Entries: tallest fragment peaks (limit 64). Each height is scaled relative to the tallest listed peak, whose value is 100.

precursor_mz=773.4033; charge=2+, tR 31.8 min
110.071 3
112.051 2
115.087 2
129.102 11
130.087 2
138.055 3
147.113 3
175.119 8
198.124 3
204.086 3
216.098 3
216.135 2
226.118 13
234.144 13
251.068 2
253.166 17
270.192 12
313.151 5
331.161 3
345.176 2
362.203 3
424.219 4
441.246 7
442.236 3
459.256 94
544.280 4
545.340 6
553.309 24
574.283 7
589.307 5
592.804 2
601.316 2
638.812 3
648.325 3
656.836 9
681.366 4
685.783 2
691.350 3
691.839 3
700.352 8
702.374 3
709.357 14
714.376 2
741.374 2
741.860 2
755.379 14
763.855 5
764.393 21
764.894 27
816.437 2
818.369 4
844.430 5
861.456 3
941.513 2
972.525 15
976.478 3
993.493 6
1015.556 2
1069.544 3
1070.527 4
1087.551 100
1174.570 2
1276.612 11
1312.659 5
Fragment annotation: [(147.113, "y1 +K"), (234.144, "y2 +S"), (362.203, "y3 +Q"), (459.256, "y4 +P"), (574.283, "y5 +D"), (702.374, "y6 +K"), (993.493, "y8 +QY"), (1276.612, "y11 +PAD"), (638.812, "y11++"), (270.192, "b2 +IR"), (553.309, "b5 +PAD"), (681.366, "b6 +Q"), (844.430, "b7 +Y"), (972.525, "b8 +K"), (1087.551, "b9 +D"), (544.280, "b9++"), (592.804, "b10++ +P"), (1312.659, "b11 +Q"), (656.836, "b11++"), (700.352, "b12++ +S"), (129.102, "y1-H2O"), (130.087, "y1-NH3"), (216.135, "y2-H2O"), (345.176, "y3-NH3"), (441.246, "y4-H2O"), (424.219, "y7-H2O++"), (976.478, "y8-NH3"), (253.166, "b2-NH3"), (1069.544, "b9-H2O"), (1070.527, "b9-NH3"), (648.325, "b11-NH3++"), (691.350, "b12-H2O++"), (691.839, "b12-NH3++"), (816.437, "a7"), (764.393, "precursor-H2O++"), (764.894, "precursor-NH3++"), (198.124, "PQ-CO internal"), (216.098, "QS internal"), (226.118, "PQ internal"), (313.151, "PQS internal")]
Plausible peptides:
- IRPADQYKDPQSK, probability 0.99
Chemical formula: C67H108N20O22; Monoisotopic mass: 1544.7947 Da; Error: -1.7 ppm; Intensity explained: 83%; Bonds covered: 9 of 12; Source protein: Unconventional myosin-VI (MYO6, Q9UM54); Residues: 1185-1197; Species: Homo sapiens; Termini: one end was not made by the enzyme

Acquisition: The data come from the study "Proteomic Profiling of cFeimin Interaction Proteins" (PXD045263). Sample species: Homo sapiens. The sample: strain: HSkMC; material: skeletal muscle cells; genotype: overexpression of Flag-tagged cFeimin; treatment: adenoviral infection; bait Flag-cFeimin; time: 48 h differentiation; extract: anti-Flag (DYKDDDK) agarose pull-down; fraction: gel region 75-150 kDa. Proteins were digested with trypsin. Data were collected with HCD fragmentation on Orbitrap Fusion.